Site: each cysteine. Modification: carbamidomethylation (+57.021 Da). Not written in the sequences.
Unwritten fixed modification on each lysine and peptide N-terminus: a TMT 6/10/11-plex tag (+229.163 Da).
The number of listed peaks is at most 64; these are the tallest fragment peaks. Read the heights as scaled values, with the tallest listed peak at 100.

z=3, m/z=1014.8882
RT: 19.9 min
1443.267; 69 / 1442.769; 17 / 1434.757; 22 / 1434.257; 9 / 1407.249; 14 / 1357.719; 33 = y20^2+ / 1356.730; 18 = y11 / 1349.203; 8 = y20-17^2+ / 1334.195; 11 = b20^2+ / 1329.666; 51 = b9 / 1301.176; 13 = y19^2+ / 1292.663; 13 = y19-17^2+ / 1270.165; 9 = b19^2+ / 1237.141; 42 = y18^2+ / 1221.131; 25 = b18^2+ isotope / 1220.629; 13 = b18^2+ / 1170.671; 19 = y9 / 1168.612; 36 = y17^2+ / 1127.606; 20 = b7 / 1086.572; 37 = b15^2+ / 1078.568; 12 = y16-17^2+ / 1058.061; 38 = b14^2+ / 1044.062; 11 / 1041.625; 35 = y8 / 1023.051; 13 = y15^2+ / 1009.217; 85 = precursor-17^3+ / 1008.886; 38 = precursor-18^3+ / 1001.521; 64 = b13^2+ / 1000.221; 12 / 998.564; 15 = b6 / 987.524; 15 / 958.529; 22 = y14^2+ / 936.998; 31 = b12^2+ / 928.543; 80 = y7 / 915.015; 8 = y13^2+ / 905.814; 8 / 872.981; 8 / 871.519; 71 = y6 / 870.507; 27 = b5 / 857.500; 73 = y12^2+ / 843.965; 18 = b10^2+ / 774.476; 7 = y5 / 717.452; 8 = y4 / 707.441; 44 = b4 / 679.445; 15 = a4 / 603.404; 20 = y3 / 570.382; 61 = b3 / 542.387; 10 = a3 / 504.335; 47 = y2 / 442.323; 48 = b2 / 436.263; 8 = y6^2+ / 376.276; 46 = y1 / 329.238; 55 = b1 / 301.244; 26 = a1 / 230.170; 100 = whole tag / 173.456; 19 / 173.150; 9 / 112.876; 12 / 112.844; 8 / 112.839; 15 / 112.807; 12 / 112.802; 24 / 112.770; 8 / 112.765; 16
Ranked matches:
#1 VLQHYQESDKGEELGPGNVQK, probability 0.99
Formula: C125[13C]12H219N32[15N]3O42 | Calculated monoisotopic mass: 3041.6390 Da | Explained intensity: 83% | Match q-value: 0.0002 | Protein match: Mitochondrial carrier homolog 2 (MTCH2, Q9Y6C9) | Residues: 91-111 | Species: Homo sapiens | Measured neutral mass: 3041.643 Da

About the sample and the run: Source organism: Homo sapiens. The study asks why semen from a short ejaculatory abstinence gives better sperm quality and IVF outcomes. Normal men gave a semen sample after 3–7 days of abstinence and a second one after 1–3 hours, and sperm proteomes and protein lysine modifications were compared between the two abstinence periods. The digestion used trypsin. Fragmentation: HCD; instrument: Orbitrap Fusion.